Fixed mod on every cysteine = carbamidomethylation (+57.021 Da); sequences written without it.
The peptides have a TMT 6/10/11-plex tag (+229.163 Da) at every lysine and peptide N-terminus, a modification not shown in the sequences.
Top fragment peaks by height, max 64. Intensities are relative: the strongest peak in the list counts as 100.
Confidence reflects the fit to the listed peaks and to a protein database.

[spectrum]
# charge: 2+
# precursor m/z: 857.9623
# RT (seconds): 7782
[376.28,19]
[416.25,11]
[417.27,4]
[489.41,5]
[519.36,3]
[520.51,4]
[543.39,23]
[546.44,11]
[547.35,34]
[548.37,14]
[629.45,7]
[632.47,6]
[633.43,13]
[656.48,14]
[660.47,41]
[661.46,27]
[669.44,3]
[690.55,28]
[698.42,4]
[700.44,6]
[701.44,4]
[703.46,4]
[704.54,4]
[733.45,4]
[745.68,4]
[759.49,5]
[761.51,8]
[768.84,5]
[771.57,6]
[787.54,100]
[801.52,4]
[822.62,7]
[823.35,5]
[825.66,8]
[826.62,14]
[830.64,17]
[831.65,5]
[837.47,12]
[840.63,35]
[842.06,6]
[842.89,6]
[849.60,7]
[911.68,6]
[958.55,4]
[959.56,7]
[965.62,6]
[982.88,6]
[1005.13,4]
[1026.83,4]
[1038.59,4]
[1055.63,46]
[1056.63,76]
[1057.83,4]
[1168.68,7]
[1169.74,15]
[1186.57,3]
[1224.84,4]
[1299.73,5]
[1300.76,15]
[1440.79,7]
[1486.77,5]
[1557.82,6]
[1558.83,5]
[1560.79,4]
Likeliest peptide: WMLPPQGAISETR (probable)
Mods: only the fixed ones
Calculated mass: 1713.9075 Da
Matched intensity: 27%
Bonds covered: 5 of 12
Protein match: D-glutamate cyclase, mitochondrial (DGLUCY, Q7Z3D6)
Residues: 74-86
Taxon: Homo sapiens
Neutral mass: 1713.910 Da
Ion assignments: y7 = 733.45 | y9 = 958.55 | y10 = 1055.63 | y11 = 1168.68 | y12 = 1299.73 | b1 = 416.25 | b2 = 547.35 | b3 = 660.47 | y10-NH3 = 1038.59 | b5-NH3 = 837.47 | b6-NH3 = 965.62 | a2 = 519.36 | a3 = 632.47 | a5 = 826.62 | b1 M+1 = 417.27 | b2 M+1 = 548.37

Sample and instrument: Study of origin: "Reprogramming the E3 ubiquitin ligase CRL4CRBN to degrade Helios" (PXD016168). Organism: Homo sapiens. Conditions of this sample: run type: fraction series; strain: Jurkat; material: cells; health: T-cell acute lymphoblastic leukemia cell line; time: 4 hours; tmt channels: vehicle (DMSO) x3, ALV1 1 µM, ALV2 1 µM; fraction: 10. Cleavage enzyme: trypsin. The instrument in this experiment was Orbitrap Fusion Lumos; ions were fragmented by CID. MS2 resolution: low (0.5 m/z tolerance).